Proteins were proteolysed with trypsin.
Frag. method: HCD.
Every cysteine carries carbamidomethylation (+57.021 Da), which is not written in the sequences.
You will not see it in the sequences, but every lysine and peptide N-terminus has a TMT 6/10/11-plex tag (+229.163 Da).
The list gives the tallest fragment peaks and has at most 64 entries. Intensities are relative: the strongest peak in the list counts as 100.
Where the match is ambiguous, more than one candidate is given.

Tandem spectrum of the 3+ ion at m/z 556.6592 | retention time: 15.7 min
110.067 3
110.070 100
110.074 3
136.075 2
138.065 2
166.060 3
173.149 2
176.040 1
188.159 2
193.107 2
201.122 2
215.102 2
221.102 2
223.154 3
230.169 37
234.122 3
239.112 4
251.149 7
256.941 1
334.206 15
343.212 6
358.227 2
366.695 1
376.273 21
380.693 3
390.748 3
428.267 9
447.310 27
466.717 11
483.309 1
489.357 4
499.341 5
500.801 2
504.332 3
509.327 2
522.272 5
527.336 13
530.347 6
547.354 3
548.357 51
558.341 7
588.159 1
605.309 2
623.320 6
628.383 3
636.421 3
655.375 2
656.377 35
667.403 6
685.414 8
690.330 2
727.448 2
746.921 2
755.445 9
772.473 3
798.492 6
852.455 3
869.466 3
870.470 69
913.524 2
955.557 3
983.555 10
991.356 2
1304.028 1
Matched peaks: 376.273 y1 +K; 447.310 y2 +A; 548.357 y3 +T; 685.414 y4 +H; 343.212 y4++; 798.492 y5 +L; 913.524 y6 +D; 428.267 b2 +PT; 527.336 b3 +V; 656.377 b4 +E; 755.445 b5 +V; 870.470 b6 +D; 983.555 b7 +L; 530.347 y3-H2O; 667.403 y4-H2O; 334.206 y4-H2O++; 390.748 y5-H2O++; 509.327 b3-H2O; 852.455 b6-H2O; 499.341 a3; 628.383 a4; 727.448 a5; 955.557 a7; 201.122 internal TV; 215.102 internal VD; 221.102 internal HT-H2O; 223.154 internal LH-CO; 239.112 internal HT; 251.149 internal LH; 110.070 immonium H; 230.169 cleaved tag
Potential peptides:
#1 PTVEVDLHTAK | 0.99
Modifications: only the fixed ones
Monoisotopic mass: 1666.9660 Da
Precursor mass error: -6.1 ppm
Backbone bonds with an ion: 9 of 10
Precursor neutral mass: 1666.956 Da
Stretches of unproven order: P1-T2